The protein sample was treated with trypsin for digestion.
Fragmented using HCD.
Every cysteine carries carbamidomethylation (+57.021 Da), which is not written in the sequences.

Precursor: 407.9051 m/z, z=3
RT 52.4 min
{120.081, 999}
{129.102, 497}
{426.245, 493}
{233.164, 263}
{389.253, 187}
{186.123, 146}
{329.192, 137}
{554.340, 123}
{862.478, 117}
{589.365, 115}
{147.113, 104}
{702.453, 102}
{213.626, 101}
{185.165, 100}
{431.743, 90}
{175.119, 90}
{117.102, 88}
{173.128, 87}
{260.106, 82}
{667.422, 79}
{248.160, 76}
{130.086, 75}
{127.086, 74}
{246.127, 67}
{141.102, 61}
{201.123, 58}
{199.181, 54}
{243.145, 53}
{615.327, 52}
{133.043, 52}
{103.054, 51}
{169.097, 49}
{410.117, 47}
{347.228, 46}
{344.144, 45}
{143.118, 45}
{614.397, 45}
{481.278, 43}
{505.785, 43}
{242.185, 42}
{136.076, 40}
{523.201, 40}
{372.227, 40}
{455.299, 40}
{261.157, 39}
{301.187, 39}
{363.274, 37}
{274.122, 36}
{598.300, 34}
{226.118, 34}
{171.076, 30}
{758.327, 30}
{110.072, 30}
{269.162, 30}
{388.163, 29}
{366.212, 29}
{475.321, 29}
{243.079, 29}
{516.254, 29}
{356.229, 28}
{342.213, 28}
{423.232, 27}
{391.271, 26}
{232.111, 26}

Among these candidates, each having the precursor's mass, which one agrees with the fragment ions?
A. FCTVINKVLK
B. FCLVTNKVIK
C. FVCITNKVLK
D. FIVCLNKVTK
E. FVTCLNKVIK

Option: D; peptide: FIVCLNKVTK.

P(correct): 99%
Explained peaks: {"120.081": "imm(F)", "129.102": "y1-18", "130.086": "y1-17", "133.043": "imm(C(cam))", "147.113": "y1", "233.164": "a2", "248.160": "y2", "261.157": "b2", "342.213": "b3-18", "347.228": "y3", "356.229": "internal LNK", "388.163": "internal CLN", "423.232": "y7-17(2+)", "431.743": "y7(2+)", "455.299": "internal LNKV", "475.321": "y4", "481.278": "y8(2+)", "589.365": "y5", "615.327": "b5-18", "702.453": "y6", "862.478": "y7"}